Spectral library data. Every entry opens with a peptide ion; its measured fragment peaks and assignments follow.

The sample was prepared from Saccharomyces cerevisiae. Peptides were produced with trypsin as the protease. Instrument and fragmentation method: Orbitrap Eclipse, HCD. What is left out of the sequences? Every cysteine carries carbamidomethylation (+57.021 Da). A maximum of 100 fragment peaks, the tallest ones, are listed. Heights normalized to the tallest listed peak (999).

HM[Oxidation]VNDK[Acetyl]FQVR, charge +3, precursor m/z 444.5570
(120.081 119)[immonium F] (126.092 240)[immonium K(ac)-NH3] (132.081 23) (136.076 18)
(143.118 14)[immonium K(ac)] (149.045 179) (155.082 17) (157.134 14)
(158.093 40)[y1-NH3] (159.092 66) (165.103 12) (167.056 62)
(170.061 74) (173.093 36) (173.129 45) (175.120 182)[y1]
(181.563 50) (181.573 12) (183.077 24) (183.113 23)
(185.165 22) (187.108 49) (193.109 22) (199.181 94)
(201.088 28) (201.124 44) (204.077 17) (215.140 20)
(217.084 11) (221.104 39)[b2-CH4SO] (223.065 31) (225.044 56)
(227.176 21) (242.150 13) (244.094 12) (257.162 20)[y2-NH3]
(274.188 65)[y2] (276.135 36) (281.126 35) (285.103 83)[b2]
(296.198 23) (302.163 16) (320.173 18)[b3-CH4SO] (324.988 42)
(337.083 21) (341.019 383) (342.998 34) (345.226 27)
(355.094 27) (359.029 999) (367.209 12) (375.202 12)[internal-FQV]
(384.171 24)[b3] (384.236 16)[y3-H2O] (385.221 50)[y3-NH3] (400.197 29)
(402.247 169)[y3] (407.183 22) (416.262 15) (427.245 27)
(429.090 64) (454.985 20) (464.205 14) (472.276 11)
(472.717 13) (473.284 106) (475.227 68) (476.182 12)[internal-M[Oxidation]VND]
(498.215 25)[b4] (532.289 17)[y4-NH3] (537.240 12) (542.741 39)
(548.259 13) (549.243 49)[b5-CH4SO] (549.316 246)[y4] (555.240 12)
(559.300 26) (563.753 13) (564.247 20) (566.270 72)
(572.758 67) (574.294 52) (574.333 94) (585.301 13)
(599.315 20) (612.256 14) (613.242 55)[b5] (627.309 16)
(630.268 141) (630.357 11) (661.316 21) (662.348 60)
(687.379 42) (687.422 20) (719.353 14)[b6-CH4SO] (719.423 15)[y5]
(774.411 94) (783.348 17)[b6] (843.433 28) (883.538 27)
Match probability: 99%

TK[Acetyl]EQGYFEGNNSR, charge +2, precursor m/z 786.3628
(136.076 31)[immonium Y] (171.114 27) (174.161 23) (175.120 109)[y1]
(181.562 145) (181.572 66) (199.108 84) (205.260 21)
(206.170 21) (225.124 25) (228.135 110) (237.124 108)
(240.099 39)[internal-EQ-H2O] (242.151 94) (244.166 35)[a2] (252.546 24)
(254.150 55)[b2-H2O] (258.108 24)[internal-EQ] (262.151 60)[y2] (264.007 22)
(265.846 24) (268.850 26) (272.161 761)[b2] (277.118 28)[internal-FE]
(282.147 29)[internal-K[Acetyl]E-H2O] (284.260 28) (287.274 25) (294.953 54)
(297.120 30) (300.157 97)[internal-K[Acetyl]E] (306.376 24) (328.150 51)
(349.185 48) (371.193 36) (372.150 24) (376.197 31)[y3]
(383.194 49)[b3-H2O] (401.204 379)[b3] (418.231 84) (428.215 44)[internal-K[Acetyl]EQ]
(432.188 49) (437.213 90) (453.599 26) (460.184 39)
(490.239 67)[y4] (494.227 23) (494.352 25) (529.256 39)
(530.233 37)[y5-NH3] (547.260 381)[y5] (568.273 38)[b5-H2O] (576.312 93)
(586.288 90)[b5] (590.287 30) (676.303 338)[y6] (685.362 35)
(689.395 33) (691.561 30) (706.378 260) (721.343 31)
(749.352 38)[b6] (754.400 80) (806.348 30)[y7-NH3] (807.356 39)
(823.371 550)[y7] (873.482 41) (984.745 28) (986.435 230)[y8]
(1001.541 57) (1026.426 36)[y9-NH3] (1043.456 831)[y9] (1072.575 45)
(1127.620 59) (1137.469 33) (1153.503 72)[y10-H2O] (1154.493 198)[y10-NH3]
(1156.508 43) (1171.516 568)[y10] (1201.626 41) (1203.636 36)
(1265.528 75) (1282.551 118)[y11-H2O] (1283.542 134)[y11-NH3] (1300.560 999)[y11]
(1312.647 36) (1316.685 32) (1330.669 43) (1332.666 49)
Match probability: 98%

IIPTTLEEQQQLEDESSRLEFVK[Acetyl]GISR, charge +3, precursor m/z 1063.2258
(164.639 32) (171.113 124)[internal-GI] (175.119 112)[y1] (181.098 95)[internal-PT-H2O]
(181.565 359) (185.093 39) (187.145 71)[internal-TL-CO] (197.129 39)[internal-TL-H2O]
(199.108 130)[internal-PT] (199.181 265)[a2] (215.140 69)[internal-TL] (227.176 86)[b2]
(242.151 31)[internal-QL] (243.135 38)[internal-LE] (262.151 33)[y2] (264.135 49)
(282.146 359)[internal-PTT-H2O] (294.953 115) (298.177 45) (300.157 167)[internal-PTT]
(341.219 42)[internal-K[Acetyl]GI] (385.245 75) (395.230 71) (413.240 117)[internal-IPTT]
(415.233 54)[y4-NH3] (432.257 69)[y4] (514.288 45) (524.271 45)
(542.284 110)[internal-PTTLE] (602.363 46)[y5] (633.287 37) (667.387 35)[y11^2]
(671.326 85)[internal-PTTLEE] (710.899 92)[y12^2] (775.421 235)[y13^2] (799.380 52)
(824.424 31)[y14-NH3^2] (832.933 143)[y14^2] (848.500 95)[y7] (889.402 34)
(897.454 117)[y15^2] (907.410 30) (927.443 54) (953.998 160)[y16^2]
(954.501 227)[y16^2+i] (975.824 37) (977.538 49)[y8] (982.160 93)
(987.830 86)[y25^3] (988.167 193)[y25^3+i] (1003.501 52) (1009.025 30)[y17-H2O^2]
(1009.519 83)[y17-NH3^2] (1018.028 147)[y17^2] (1018.528 258)[y17^2+i] (1065.036 38)
(1073.052 62)[y18-H2O^2] (1073.549 118)[y18-NH3^2] (1082.057 202)[y18^2] (1082.557 305)[y18^2+i]
(1090.625 39)[y9] (1091.625 40)[y9+i] (1126.487 31) (1129.066 54)
(1137.576 96)[y19-NH3^2] (1138.074 152)[y19-NH3^2+i] (1146.085 257)[y19^2] (1146.587 400)[y19^2+i]
(1173.614 51) (1193.092 59) (1201.601 80)[y20-H2O^2] (1210.607 330)[y20^2]
(1211.109 643)[y20^2+i] (1216.592 37) (1257.614 69) (1266.126 39)[y21-H2O^2]
(1266.623 150)[y21-NH3^2] (1275.130 433)[y21^2] (1288.637 71) (1322.675 36)[y22-H2O^2]
(1331.672 222)[y22^2] (1373.693 67)[y23-NH3^2] (1382.195 195)[y23^2] (1382.696 472)[y23^2+i]
(1389.680 62) (1403.770 29)[y12-NH3] (1413.661 32) (1423.710 45)[y24-H2O^2]
(1431.728 52) (1432.716 146)[y24^2] (1433.221 305)[y24^2+i] (1437.708 53)
(1472.246 44)[y25-H2O^2] (1472.735 126)[y25-NH3^2] (1481.247 458)[y25^2] (1481.748 999)[y25^2+i]
(1509.736 30) (1549.848 41)[y13] (1550.817 56) (1777.860 41)
Match probability: 99%

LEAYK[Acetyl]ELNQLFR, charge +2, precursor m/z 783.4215
(136.076 325)[immonium Y] (175.120 338)[y1] (181.098 52) (181.564 471)
(183.150 121) (192.102 42) (197.129 40) (199.108 45)
(207.113 162)[internal-AY-CO] (212.104 45) (213.089 41) (215.140 354)[a2]
(225.124 112)[b2-H2O] (227.104 44) (235.109 99)[internal-AY] (237.125 44)
(240.171 77) (242.187 42) (243.135 646)[b2] (247.108 95)
(252.135 47) (265.119 88) (268.166 235) (270.110 56)
(272.173 144) (282.147 52)[internal-K[Acetyl]E-H2O] (284.198 73) (286.141 45)
(289.163 52) (294.953 81) (300.157 130)[internal-K[Acetyl]E] (314.172 349)[b3]
(322.188 321)[y2] (334.177 135)[internal-YK[Acetyl]] (341.219 68) (356.219 119)
(360.193 61) (371.157 54) (376.195 106) (381.251 147)
(399.208 140) (405.215 166)[internal-AYK[Acetyl]] (428.251 84) (435.273 119)[y3]
(449.240 61) (463.220 81)[internal-YK[Acetyl]E] (475.243 45) (486.305 61)
(534.263 154) (543.327 215) (545.308 70)[y8^2] (546.303 140)[y4-NH3]
(547.342 113) (562.310 46) (563.332 149)[y4] (576.304 42)[internal-YK[Acetyl]EL]
(614.364 409) (622.355 41) (626.840 61)[y9^2] (660.348 51)[y5-NH3]
(661.327 129) (662.348 43) (671.326 49) (677.375 404)[y5]
(713.432 373) (744.351 91) (744.853 110) (773.433 40)[y6-NH3]
(775.435 93) (776.357 200) (790.459 476)[y6] (883.538 330)
(888.389 48) (888.518 72) (896.405 39) (901.492 62)[y7-H2O]
(902.483 97)[y7-NH3] (905.396 214) (913.439 46) (919.501 999)[y7]
(919.608 39) (941.469 44) (945.544 46) (986.466 63)
(996.622 93) (1039.016 96) (1075.512 97) (1089.607 669)[y8]
(1093.675 326) (1122.610 127) (1132.562 42) (1190.527 77)
(1191.534 87) (1252.672 339)[y9] (1258.676 57) (1259.664 40)
(1323.709 403)[y10] (1425.636 66) (1452.741 49)[y11] (1487.703 62)
Match probability: 99%